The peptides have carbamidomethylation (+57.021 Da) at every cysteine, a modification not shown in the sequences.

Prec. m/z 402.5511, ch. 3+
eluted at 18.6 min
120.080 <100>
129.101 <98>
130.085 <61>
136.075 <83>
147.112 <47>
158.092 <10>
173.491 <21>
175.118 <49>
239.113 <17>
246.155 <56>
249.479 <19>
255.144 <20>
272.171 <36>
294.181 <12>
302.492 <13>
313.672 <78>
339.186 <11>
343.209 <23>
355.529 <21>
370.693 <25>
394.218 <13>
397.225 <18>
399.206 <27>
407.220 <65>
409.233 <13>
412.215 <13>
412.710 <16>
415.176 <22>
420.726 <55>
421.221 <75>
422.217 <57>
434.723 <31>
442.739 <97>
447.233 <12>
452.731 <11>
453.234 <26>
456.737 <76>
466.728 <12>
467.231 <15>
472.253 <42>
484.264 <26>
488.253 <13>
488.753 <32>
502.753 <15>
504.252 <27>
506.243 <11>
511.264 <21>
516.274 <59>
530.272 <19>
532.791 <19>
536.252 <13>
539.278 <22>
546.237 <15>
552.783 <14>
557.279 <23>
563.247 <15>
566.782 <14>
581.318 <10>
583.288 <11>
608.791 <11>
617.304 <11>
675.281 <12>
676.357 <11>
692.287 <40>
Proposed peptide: TRRPDNTAFK
Confidence: 0.99
Error: +0.2 ppm
Backbone bonds with an ion: 5 of 9
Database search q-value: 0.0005
Protein: Cell cycle control protein 50A (Tmem30a, Q8VEK0)
Location: 25-34
Taxon: Mus musculus
Assigned peaks:
147.112	y1 +K
294.181	y2 +F
313.672	b5(2+)
370.693	b6(2+) +N
421.221	b7(2+) +T
456.737	b8(2+) +A
530.272	b9(2+) +F
129.101	y1-H2O
130.085	y1-NH3
397.225	b3-NH3
412.215	b7-H2O(2+)
412.710	b7-NH3(2+)
120.080	imm. F

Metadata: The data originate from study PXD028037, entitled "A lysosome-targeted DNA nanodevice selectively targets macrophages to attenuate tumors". Source organism: Mus musculus. Proteins were cut into peptides with trypsin. MS2 spectra: HCD, acquired on Orbitrap Fusion Lumos.